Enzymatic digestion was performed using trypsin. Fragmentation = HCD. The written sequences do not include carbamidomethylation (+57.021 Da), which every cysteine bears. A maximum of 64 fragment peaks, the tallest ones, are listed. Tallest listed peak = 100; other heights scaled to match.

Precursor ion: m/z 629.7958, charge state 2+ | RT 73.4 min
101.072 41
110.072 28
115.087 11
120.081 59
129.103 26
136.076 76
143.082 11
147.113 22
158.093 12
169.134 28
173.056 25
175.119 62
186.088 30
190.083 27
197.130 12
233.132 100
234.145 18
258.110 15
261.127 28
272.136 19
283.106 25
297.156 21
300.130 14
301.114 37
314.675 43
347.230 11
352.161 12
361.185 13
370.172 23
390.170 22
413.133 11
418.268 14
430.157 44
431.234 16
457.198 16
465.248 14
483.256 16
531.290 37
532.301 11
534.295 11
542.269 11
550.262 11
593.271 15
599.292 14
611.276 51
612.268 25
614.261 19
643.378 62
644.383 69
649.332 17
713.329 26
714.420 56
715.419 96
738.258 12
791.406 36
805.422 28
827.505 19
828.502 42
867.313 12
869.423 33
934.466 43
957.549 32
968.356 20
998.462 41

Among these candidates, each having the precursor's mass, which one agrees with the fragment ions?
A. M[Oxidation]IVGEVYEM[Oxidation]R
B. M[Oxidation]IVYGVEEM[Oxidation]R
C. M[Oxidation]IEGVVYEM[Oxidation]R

M[Oxidation]IEGVVYEM[Oxidation]R, option C.

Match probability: 99%
Interpreted peaks: 175.12 is y_1; 614.26 is y_4; 713.33 is y_5; 869.42 is y_7; 998.46 is y_8; 261.13 is b_2; 390.17 is b_3; 158.09 is y_1-NH3; 550.26 is y_4-CH4SO; 649.33 is y_5-CH4SO; 805.42 is y_7-CH4SO; 934.47 is y_8-CH4SO; 197.13 is b_2-CH4SO; 233.13 is a_2; 136.08 is immonium Y